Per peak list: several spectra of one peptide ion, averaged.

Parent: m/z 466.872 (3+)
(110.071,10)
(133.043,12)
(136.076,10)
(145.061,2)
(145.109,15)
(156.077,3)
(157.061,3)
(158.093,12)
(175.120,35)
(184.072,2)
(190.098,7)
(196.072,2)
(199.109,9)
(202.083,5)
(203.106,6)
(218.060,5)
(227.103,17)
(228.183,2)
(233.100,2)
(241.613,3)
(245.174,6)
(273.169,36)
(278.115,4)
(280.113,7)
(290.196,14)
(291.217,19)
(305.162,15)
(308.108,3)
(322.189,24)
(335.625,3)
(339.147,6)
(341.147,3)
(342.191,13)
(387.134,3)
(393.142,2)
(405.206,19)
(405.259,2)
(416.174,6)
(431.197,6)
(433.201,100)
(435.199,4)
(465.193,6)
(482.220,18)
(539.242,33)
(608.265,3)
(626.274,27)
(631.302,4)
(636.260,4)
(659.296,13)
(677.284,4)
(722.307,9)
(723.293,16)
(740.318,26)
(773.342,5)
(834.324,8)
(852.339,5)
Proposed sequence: [+144.1021]-QC[+57.0215]PENSGC[+57.0215]FR [99%]
PTMs: an iTRAQ 4-plex tag on the N-terminus, carbamidomethylation on C2 and carbamidomethylation on C8 | Elemental formula: C53[13C]3H87N18[15N]O19S2 | Calculated monoisotopic mass: 1397.5938 Da | Matched intensity: 79% | Bonds covered: 8 of 9 | Protein's organism: Plasmodium falciparum
Peak labels:
* 175.120 = y1
* 322.189 = y2
* 482.220 = y3
* 241.613 = y3²⁺
* 539.242 = y4
* 626.274 = y5
* 740.318 = y6
* 273.169 = b1
* 433.201 = b2
* 659.296 = b4
* 773.342 = b5
* 158.093 = y1-NH3
* 305.162 = y2-NH3
* 465.193 = y3-NH3
* 233.100 = y3-NH3²⁺
* 608.265 = y5-H2O
* 722.307 = y6-H2O
* 723.293 = y6-NH3
* 852.339 = y7-NH3
* 416.174 = b2-NH3
* 245.174 = a1
* 405.206 = a2
* 631.302 = a4
* 145.061 = internal SG
* 184.072 = internal NS-H2O
* 199.109 = internal PE-CO
* 202.083 = internal NS
* 218.060 = internal GC[+57.0215]
* 227.103 = internal PE
* 280.113 = internal C[+57.0215]F-CO
* 308.108 = internal C[+57.0215]F
* 341.147 = internal PEN
* 387.134 = internal C[+57.0215]PE
* 133.043 = C(cam) immonium
* 145.109 = intact tag

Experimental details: Taxonomy: Plasmodium falciparum. Fragmentation technique: HCD.